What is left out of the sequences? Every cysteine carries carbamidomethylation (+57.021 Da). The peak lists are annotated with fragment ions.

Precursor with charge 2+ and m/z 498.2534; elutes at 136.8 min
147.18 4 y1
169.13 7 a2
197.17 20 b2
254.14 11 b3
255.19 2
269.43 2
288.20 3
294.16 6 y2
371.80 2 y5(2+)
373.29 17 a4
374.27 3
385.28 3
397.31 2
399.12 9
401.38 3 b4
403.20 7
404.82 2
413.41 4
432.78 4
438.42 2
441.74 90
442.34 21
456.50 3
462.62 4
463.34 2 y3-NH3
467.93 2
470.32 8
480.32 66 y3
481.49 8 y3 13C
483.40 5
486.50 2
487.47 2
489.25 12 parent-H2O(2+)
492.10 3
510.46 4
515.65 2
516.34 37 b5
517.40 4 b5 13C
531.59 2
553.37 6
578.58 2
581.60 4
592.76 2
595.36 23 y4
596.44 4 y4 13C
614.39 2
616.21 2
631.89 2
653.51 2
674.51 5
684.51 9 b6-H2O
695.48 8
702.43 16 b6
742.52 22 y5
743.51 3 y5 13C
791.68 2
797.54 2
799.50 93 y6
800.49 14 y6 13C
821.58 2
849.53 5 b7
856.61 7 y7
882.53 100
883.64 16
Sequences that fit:
1) [Delta:H(2)C(2)]-LGGFDWFK, 75%
2) something else, 25%
Measured neutral mass: 994.492 Da

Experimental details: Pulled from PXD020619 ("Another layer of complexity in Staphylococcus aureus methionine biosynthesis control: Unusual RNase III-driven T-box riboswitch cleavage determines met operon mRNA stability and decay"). Organism: Staphylococcus aureus subsp. aureus str. Newman. Peptides were generated by digestion with trypsin. For these spectra the fragmentation method was CID. The fragment scans are low resolution (about ±0.5 m/z).